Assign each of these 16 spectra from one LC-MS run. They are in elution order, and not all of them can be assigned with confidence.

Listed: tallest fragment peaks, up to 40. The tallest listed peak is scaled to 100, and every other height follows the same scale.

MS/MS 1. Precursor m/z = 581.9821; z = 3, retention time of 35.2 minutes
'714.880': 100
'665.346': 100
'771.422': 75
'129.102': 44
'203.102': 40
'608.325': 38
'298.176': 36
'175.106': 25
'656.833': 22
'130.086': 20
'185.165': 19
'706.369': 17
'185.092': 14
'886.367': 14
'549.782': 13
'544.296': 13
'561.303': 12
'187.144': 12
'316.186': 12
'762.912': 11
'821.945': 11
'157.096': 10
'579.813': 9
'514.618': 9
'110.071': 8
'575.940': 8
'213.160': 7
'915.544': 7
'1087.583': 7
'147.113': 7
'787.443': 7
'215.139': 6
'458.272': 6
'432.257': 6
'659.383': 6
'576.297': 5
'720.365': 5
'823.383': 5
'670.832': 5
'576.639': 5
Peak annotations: -
Candidates, best first: unassigned

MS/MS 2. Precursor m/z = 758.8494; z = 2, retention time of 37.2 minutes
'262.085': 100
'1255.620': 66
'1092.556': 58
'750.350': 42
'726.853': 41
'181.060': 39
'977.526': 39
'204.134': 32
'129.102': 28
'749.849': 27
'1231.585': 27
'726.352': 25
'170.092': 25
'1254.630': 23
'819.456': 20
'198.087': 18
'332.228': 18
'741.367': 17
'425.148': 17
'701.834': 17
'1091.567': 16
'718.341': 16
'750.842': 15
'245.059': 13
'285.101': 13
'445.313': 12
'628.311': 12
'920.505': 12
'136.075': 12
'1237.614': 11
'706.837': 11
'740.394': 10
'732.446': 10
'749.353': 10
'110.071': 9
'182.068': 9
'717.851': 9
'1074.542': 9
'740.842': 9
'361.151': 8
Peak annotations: -
Candidates, best first: unidentified

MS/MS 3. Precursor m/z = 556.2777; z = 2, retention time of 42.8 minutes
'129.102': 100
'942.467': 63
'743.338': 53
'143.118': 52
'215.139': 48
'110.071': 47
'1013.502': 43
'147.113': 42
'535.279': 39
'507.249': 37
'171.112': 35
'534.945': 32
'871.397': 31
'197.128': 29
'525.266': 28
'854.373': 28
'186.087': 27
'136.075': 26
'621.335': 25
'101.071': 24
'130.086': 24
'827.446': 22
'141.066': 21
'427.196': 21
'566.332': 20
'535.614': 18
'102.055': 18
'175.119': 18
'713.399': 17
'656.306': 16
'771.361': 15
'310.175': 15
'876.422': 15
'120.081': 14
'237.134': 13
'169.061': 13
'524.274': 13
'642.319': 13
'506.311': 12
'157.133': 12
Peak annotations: -
Candidates, best first: unassigned

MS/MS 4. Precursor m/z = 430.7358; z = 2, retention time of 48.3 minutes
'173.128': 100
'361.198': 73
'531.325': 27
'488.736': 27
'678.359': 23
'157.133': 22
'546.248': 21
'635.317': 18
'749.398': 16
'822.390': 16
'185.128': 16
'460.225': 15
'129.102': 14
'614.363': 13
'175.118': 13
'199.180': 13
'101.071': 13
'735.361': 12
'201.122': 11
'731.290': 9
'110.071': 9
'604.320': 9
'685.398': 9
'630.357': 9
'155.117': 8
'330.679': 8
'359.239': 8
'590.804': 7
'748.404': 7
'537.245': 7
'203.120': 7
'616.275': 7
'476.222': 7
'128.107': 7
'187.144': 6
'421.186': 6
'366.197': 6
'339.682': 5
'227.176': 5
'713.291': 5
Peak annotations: -
Candidates, best first: none found

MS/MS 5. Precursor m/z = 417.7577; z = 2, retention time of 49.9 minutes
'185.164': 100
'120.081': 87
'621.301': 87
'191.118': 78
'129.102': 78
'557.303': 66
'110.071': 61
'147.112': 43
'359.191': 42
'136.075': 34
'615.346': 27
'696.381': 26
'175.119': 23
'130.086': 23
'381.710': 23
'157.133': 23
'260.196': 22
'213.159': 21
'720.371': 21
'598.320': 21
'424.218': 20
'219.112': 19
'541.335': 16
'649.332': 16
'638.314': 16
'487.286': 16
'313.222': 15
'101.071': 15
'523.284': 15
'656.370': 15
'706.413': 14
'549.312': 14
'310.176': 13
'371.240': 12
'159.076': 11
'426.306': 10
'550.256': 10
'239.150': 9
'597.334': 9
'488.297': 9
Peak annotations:
120.081,imm. F
129.102,y1-H2O+
130.086,y1-NH3+
147.112,y1+
260.196,y2+
557.303,b5-H2O+
706.413,y6+
Candidates, best first:
  KAFLDLK | 0.25
  KAEVFLK | 0.25
  something else | 0.50
Different peptides fit this precursor.

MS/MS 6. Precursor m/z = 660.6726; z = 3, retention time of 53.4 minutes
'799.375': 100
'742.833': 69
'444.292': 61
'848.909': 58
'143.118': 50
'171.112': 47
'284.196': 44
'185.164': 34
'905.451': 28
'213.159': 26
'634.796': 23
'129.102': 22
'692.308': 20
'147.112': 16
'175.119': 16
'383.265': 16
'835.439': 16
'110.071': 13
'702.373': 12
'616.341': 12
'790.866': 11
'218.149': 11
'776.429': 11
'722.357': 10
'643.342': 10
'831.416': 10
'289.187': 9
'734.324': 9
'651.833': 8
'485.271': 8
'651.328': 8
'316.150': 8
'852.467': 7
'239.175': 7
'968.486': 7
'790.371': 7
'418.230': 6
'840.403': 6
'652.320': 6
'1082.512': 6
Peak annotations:
110.071,imm. H
129.102,y1-H2O+
143.118,a2+
147.112,y1+
171.112,b2+
185.164,internal-VI-CO
213.159,internal-VI
218.149,y2+
284.196,b3+
289.187,y3+
383.265,b4+
418.230,y4+
634.796,y13++
692.308,y14++
702.373,y8+
734.324,y15-NH3++
742.833,y15++
790.371,y16-H2O++
790.866,y16-NH3++
799.375,y16++
831.416,y9+
840.403,y17-NH3++
848.909,y17++
905.451,y18++
968.486,y10+
1082.512,y11+
Candidates, best first:
  AVIVITDGENHEGGAVEAAK | 0.99
Chemical formula: C84H138N24O31; Mass error: -0.0 ppm; Intensity explained: 78%; Cleavages seen: 14 of 19

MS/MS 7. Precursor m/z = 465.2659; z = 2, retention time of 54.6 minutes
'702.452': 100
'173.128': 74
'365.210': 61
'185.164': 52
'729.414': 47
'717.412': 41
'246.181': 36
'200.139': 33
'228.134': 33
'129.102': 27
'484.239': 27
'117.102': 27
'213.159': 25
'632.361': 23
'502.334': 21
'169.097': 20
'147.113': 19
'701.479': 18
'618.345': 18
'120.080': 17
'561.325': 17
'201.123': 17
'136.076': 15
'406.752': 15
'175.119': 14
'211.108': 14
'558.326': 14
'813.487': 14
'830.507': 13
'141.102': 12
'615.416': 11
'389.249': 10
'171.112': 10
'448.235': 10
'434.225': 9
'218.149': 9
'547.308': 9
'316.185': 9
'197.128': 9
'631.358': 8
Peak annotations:
129.102,y1-H2O+
147.113,y1+
173.128,a2+
201.123,b2+
246.181,y2+
365.210,y7++
448.235,y4+
484.239,internal-PAISD
561.325,y5+
632.361,y6+
729.414,y7+
Candidates, best first:
  SLPAISDVK | 0.95
Chemical formula: C41H72N10O14; Mass error: -6.1 ppm; Intensity explained: 37%; Cleavages seen: 6 of 8
Likely interfering peptide: VIVAITDAK/2 at m/z 465.29, with b2+ 213.159, y2+ 218.149, y4+ 434.225, y5+ 547.308, y6+ 618.345, y7+ 717.412

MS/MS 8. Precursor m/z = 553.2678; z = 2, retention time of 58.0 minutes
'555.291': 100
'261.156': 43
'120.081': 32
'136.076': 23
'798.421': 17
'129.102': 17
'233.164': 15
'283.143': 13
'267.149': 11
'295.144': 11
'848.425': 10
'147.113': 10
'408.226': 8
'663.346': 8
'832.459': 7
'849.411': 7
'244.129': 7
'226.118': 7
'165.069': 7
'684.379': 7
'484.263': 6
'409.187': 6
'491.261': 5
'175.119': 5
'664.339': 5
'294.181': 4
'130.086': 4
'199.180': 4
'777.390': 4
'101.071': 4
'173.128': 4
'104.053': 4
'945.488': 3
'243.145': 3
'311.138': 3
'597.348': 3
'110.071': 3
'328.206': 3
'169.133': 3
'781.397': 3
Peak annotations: -
Candidates, best first: unassigned

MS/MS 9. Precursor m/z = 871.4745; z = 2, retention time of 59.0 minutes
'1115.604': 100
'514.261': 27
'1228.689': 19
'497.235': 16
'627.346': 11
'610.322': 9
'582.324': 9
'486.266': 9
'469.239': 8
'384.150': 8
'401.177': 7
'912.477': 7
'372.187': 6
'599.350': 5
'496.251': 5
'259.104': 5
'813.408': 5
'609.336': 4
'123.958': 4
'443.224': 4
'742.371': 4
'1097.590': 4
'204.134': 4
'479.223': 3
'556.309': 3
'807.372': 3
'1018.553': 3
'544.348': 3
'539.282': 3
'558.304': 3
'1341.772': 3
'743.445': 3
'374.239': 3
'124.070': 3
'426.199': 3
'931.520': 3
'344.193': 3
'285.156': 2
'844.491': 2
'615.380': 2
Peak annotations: -
Candidates, best first: not identified

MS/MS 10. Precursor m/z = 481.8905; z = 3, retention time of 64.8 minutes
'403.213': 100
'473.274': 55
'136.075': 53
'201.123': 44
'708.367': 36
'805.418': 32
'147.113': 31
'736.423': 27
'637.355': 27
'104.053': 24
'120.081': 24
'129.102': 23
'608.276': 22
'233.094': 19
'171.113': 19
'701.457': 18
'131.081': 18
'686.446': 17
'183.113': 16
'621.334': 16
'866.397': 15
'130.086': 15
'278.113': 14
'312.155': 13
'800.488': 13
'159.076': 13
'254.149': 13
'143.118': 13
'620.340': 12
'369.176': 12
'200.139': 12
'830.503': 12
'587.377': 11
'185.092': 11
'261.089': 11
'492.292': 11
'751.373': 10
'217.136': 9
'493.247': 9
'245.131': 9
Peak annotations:
120.081,imm. F
129.102,y1-H2O+
130.086,y1-NH3+
147.113,y1+
201.123,a2+
493.247,y7++
608.276,y9++
Candidates, best first:
  DIDDERC(cam)FFVK | 0.80
  something else | 0.20

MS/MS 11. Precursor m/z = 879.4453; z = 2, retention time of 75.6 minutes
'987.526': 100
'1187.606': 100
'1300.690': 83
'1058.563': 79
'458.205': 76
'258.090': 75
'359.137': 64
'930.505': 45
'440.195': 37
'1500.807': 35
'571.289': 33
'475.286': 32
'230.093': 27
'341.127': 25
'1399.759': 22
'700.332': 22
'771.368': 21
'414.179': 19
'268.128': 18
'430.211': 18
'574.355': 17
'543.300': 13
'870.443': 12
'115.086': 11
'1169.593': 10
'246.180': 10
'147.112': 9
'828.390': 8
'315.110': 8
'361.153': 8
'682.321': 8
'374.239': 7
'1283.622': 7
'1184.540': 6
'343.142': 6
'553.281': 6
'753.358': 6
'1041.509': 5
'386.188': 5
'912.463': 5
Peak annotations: -
Candidates, best first: unknown

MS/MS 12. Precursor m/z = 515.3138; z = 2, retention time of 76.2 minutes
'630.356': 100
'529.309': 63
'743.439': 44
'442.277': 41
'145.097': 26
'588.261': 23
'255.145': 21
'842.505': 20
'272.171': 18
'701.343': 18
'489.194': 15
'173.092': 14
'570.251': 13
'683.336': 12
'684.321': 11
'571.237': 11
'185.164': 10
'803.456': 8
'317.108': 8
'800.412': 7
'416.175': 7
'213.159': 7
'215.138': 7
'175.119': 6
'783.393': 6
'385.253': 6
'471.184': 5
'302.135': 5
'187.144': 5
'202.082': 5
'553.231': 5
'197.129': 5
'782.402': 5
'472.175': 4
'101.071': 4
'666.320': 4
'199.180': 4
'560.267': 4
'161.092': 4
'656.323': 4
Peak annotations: -
Candidates, best first: unidentified
Some peaks fit a peptide that may have been co-isolated: TANSDVIVITSGIPR/3 at m/z 514.95, with b2+ 173.092, y1+ 175.119, y2+ 272.171, y3+ 385.253, y4+ 442.277, b5+ 489.194, y5+ 529.309, b6+ 588.261, y6+ 630.356, b7+ 701.343, y7+ 743.439, b8+ 800.412, y8+ 842.505

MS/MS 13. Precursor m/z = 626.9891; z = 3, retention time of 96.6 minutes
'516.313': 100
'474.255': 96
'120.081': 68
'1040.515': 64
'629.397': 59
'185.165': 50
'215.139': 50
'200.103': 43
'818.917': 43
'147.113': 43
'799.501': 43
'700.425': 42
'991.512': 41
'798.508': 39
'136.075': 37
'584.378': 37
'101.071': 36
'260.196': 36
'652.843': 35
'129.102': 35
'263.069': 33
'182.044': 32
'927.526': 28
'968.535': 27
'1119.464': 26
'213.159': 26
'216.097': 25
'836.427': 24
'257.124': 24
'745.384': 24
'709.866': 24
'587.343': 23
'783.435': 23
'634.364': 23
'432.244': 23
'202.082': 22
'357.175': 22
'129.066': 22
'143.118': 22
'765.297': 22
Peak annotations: -
Candidates, best first: not identified

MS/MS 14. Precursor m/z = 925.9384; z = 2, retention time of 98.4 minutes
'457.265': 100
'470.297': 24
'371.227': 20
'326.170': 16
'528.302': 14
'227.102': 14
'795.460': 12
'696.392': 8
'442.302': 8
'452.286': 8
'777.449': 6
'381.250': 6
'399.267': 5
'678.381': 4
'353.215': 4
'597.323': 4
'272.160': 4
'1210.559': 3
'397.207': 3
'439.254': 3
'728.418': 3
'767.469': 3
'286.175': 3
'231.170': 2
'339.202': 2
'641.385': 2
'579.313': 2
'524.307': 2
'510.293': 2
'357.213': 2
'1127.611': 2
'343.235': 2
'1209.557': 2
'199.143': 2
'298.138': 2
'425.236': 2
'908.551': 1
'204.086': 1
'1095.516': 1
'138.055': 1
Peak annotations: -
Candidates, best first: not identified

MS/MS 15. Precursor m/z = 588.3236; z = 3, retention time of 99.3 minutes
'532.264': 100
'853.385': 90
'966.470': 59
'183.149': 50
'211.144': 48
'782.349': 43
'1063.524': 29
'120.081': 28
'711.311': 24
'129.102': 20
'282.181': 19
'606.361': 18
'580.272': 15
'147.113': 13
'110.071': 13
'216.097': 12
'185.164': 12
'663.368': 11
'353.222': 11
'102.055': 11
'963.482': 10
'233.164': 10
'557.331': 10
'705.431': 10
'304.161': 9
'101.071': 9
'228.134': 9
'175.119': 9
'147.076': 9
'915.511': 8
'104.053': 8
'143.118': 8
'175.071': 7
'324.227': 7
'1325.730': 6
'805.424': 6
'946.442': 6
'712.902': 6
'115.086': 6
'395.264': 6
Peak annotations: -
Candidates, best first: no confident match

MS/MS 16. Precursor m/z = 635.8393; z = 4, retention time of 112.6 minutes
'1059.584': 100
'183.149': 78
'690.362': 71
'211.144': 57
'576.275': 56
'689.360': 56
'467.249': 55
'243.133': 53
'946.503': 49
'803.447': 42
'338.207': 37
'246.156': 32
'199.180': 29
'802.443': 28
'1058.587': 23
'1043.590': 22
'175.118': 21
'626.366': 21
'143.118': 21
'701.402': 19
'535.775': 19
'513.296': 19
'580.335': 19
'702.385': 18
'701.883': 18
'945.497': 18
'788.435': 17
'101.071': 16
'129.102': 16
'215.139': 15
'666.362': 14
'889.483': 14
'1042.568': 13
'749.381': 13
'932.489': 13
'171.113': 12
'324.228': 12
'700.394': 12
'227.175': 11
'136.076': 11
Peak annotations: -
Candidates, best first: none found

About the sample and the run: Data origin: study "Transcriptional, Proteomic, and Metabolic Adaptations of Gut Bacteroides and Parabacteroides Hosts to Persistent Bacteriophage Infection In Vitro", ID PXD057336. Cleaved with trypsin. The fragmentation method was HCD, and the measurements were made on Orbitrap Exploris 480.